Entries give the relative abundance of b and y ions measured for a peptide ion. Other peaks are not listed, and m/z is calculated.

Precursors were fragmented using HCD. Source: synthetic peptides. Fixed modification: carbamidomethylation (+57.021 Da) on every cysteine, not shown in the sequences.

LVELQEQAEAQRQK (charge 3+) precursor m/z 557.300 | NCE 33
- 147.113:60 <y1>
- 213.160:330 <b2>
- 275.171:20 <y2>
- 315.688:10 <y5^2+>
- 342.202:100 <b3>
- 415.728:20 <y7^2+>
- 431.272:80 <y3>
- 479.757:40 <y8^2+>
- 544.278:140 <y9^2+>
- 559.331:70 <y4>
- 608.307:250 <y10^2+>
- 630.368:210 <y5>
- 664.849:360 <y11^2+>
- 729.371:999 <y12^2+>
- 759.411:190 <y6>
- 778.905:260 <y13^2+>
- 830.448:260 <y7>
- 958.506:200 <y8>
- 1087.549:200 <y9>
- 1215.608:50 <y10>

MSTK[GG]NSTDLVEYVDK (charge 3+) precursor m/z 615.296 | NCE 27
- 147.113:130 <y1>
- 219.080:160 <b2>
- 262.140:230 <y2>
- 361.208:150 <y3>
- 376.695:50 <y6^2+>
- 382.174:20 <b6^2+>
- 433.237:40 <y7^2+>
- 490.211:130 <b8^2+>
- 524.271:360 <y4>
- 546.753:70 <b9^2+>
- 562.265:70 <b4>
- 653.314:999 <y5>
- 676.308:70 <b5>
- 752.383:939 <y6>
- 762.881:120 <y12^2+>
- 813.404:180 <y13^2+>
- 849.388:20 <b14^2+>
- 856.921:250 <y14^2+>
- 864.388:50 <b7>
- 865.467:340 <y7>
- 979.415:250 <b8>
- 980.494:539 <y8>
- 1081.541:120 <y9>
- 1092.499:140 <b9>
- 1168.573:90 <y10>
- 1282.616:110 <y11>

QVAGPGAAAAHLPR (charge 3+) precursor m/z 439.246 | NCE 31
- 175.119:90 <y1>
- 228.134:120 <b2>
- 261.661:220 <y4^2+>
- 272.172:350 <y2>
- 297.180:120 <y5^2+>
- 332.698:90 <y6^2+>
- 368.217:190 <y7^2+>
- 385.256:260 <y3>
- 403.735:130 <y8^2+>
- 432.246:529 <y9^2+>
- 480.772:999 <y10^2+>
- 509.283:490 <y11^2+>
- 522.315:490 <y4>
- 544.802:280 <y12^2+>
- 593.352:480 <y5>
- 664.389:529 <y6>
- 735.426:490 <y7>
- 806.463:150 <y8>
- 863.485:280 <y9>
- 960.537:20 <y10>

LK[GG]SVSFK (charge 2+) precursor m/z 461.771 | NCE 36
- 147.113:480 <y1>
- 294.181:360 <y2>
- 356.229:60 <b2>
- 381.213:599 <y3>
- 443.261:60 <b3>
- 480.282:170 <y4>
- 567.314:999 <y5>
- 629.362:30 <b5>
- 809.452:340 <y6>

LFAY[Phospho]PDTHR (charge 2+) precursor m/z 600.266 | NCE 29
- 175.119:80 <y1>
- 261.160:390 <b2>
- 312.178:30 <y2>
- 313.156:60 <y5^2+>
- 332.197:210 <b3>
- 413.226:180 <y3>
- 434.671:90 <y6^2+>
- 470.190:380 <y7^2+>
- 528.253:40 <y4>
- 543.724:400 <y8^2+>
- 575.227:150 <b4>
- 625.305:999 <y5>
- 868.335:240 <y6>
- 939.372:859 <y7>
- 1086.440:90 <y8>

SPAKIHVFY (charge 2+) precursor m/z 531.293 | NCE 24
- 182.081:100 <y1>
- 185.092:90 <b2>
- 256.129:50 <b3>
- 317.687:20 <b6^2+>
- 329.150:500 <y2>
- 367.221:330 <b7^2+>
- 384.224:50 <b4>
- 428.218:40 <y3>
- 439.250:60 <y7^2+>
- 440.756:999 <b8^2+>
- 487.777:250 <y8^2+>
- 497.308:60 <b5>
- 565.277:60 <y4>
- 634.367:170 <b6>
- 678.361:60 <y5>
- 733.436:539 <b7>
- 806.456:60 <y6>
- 877.493:140 <y7>
- 880.504:60 <b8>

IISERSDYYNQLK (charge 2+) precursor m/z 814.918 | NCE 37
- 147.113:559 <y1>
- 227.175:280 <b2>
- 260.197:370 <y2>
- 314.207:40 <b3>
- 388.255:90 <y3>
- 502.298:90 <y4>
- 599.351:110 <b5>
- 621.293:40 <b10^2+>
- 665.362:50 <y5>
- 686.383:40 <b6>
- 801.410:999 <b7>
- 828.425:80 <y6>
- 964.473:699 <b8>
- 1030.484:30 <y8>
- 1127.537:579 <b9>
- 1241.580:899 <b10>
- 1369.638:410 <b11>
- 1402.660:140 <y11>
- 1482.722:40 <b12>
- 1515.744:30 <y12>

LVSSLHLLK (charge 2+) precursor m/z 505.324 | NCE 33
- 147.113:90 <y1>
- 213.160:220 <b2>
- 260.197:40 <y2>
- 300.192:20 <b3>
- 355.732:10 <y6^2+>
- 373.281:60 <y3>
- 399.248:80 <y7^2+>
- 448.782:40 <y8^2+>
- 510.340:110 <y4>
- 623.424:70 <y5>
- 637.367:70 <b6>
- 710.456:100 <y6>
- 750.451:50 <b7>
- 797.488:999 <y7>
- 896.556:150 <y8>

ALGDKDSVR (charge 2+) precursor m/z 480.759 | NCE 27
- 175.119:180 <y1>
- 185.128:260 <b2>
- 242.150:50 <b3>
- 243.140:20 <b5^2+>
- 274.187:20 <y2>
- 302.674:50 <y5^2+>
- 357.177:60 <b4>
- 360.188:70 <y6^2+>
- 361.219:180 <y3>
- 388.698:769 <y7^2+>
- 445.241:609 <y8^2+>
- 476.246:230 <y4>
- 600.299:70 <b6>
- 604.341:240 <y5>
- 719.368:90 <y6>
- 776.390:999 <y7>
- 786.399:50 <b8>
- 889.474:20 <y8>

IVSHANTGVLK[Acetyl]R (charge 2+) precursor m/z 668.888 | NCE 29
- 175.119:100 <y1>
- 213.160:100 <b2>
- 300.192:30 <b3>
- 345.224:30 <y2>
- 437.251:100 <b4>
- 458.309:80 <y3>
- 508.288:130 <b5>
- 519.296:539 <y9^2+>
- 557.377:30 <y4>
- 562.812:999 <y10^2+>
- 612.346:230 <y11^2+>
- 614.398:180 <y5>
- 622.331:50 <b6>
- 715.446:170 <y6>
- 723.378:30 <b7>
- 780.400:20 <b8>
- 829.489:519 <y7>
- 879.468:40 <b9>
- 900.526:669 <y8>
- 992.552:30 <b10>
- 1037.585:100 <y9>
- 1124.617:300 <y10>
- 1162.658:30 <b11>

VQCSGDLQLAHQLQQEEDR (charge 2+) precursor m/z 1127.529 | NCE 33
- 175.119:390 <y1>
- 228.134:310 <b2>
- 290.146:180 <y2>
- 388.165:160 <b3>
- 419.188:190 <y3>
- 647.245:160 <b6>
- 676.290:220 <y5>
- 683.839:30 <y11^2+>
- 760.329:130 <b7>
- 861.924:60 <y14^2+>
- 888.388:120 <b8>
- 890.435:130 <y15^2+>
- 917.432:579 <y7>
- 918.439:130 <b16^2+>
- 933.951:180 <y16^2+>
- 1001.472:80 <b9>
- 1013.966:400 <y17^2+>
- 1045.491:709 <y8>
- 1072.509:80 <b10>
- 1077.995:90 <y18^2+>
- 1182.550:999 <y9>
- 1209.568:230 <b11>
- 1253.587:789 <y10>
- 1337.627:190 <b12>
- 1366.671:400 <y11>
- 1450.711:70 <b13>
- 1494.729:160 <y12>
- 1607.814:100 <y13>

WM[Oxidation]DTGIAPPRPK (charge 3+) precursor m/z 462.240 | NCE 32
- 147.113:40 <y1>
- 244.166:20 <y2>
- 297.690:380 <y5^2+>
- 333.208:40 <y6^2+>
- 334.122:50 <b2>
- 400.267:30 <y3>
- 449.149:60 <b3>
- 497.319:619 <y4>
- 550.197:20 <b4>
- 594.372:999 <y5>
- 607.218:220 <b5>
- 665.409:260 <y6>
- 720.302:110 <b6>
- 791.339:10 <b7>
- 835.515:20 <y8>

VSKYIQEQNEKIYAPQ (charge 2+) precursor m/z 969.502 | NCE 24
- 147.076:30 <y1>
- 244.129:999 <y2>
- 315.166:190 <y3>
- 315.203:30 <b3>
- 478.266:40 <b4>
- 591.350:70 <b5>
- 719.409:80 <y6>
- 730.891:30 <b12^2+>
- 812.422:90 <b13^2+>
- 847.941:330 <b14^2+>
- 848.451:180 <y7>
- 876.452:40 <y14^2+>
- 896.467:70 <b15^2+>
- 919.968:20 <y15^2+>
- 962.494:30 <y8>
- 976.510:50 <b8>
- 1090.553:40 <y9>
- 1219.595:80 <y10>
- 1347.654:90 <y11>
- 1460.774:120 <b12>
- 1623.801:150 <y13>
- 1694.875:410 <b14>

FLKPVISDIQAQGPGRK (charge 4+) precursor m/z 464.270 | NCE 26
- 147.113:50 <y1>
- 257.658:10 <y5^2+>
- 261.160:60 <b2>
- 293.192:20 <b5^2+>
- 349.734:20 <b6^2+>
- 357.206:80 <y7^2+>
- 386.207:30 <y11^3+>
- 389.255:20 <b3>
- 393.250:30 <b7^2+>
- 421.236:180 <y8^2+>
- 423.902:10 <y12^3+>
- 450.763:40 <b8^2+>
- 457.288:60 <y4>
- 477.778:320 <y9^2+>
- 489.276:30 <y14^3+>
- 514.310:140 <y5>
- 531.974:70 <y15^3+>
- 535.291:270 <y10^2+>
- 578.807:999 <y11^2+>
- 585.376:509 <b5>
- 635.349:110 <y12^2+>
- 642.368:90 <y6>
- 698.460:90 <b6>
- 713.405:110 <y7>
- 733.410:110 <y14^2+>
- 785.492:10 <b7>
- 841.464:30 <y8>
- 900.519:60 <b8>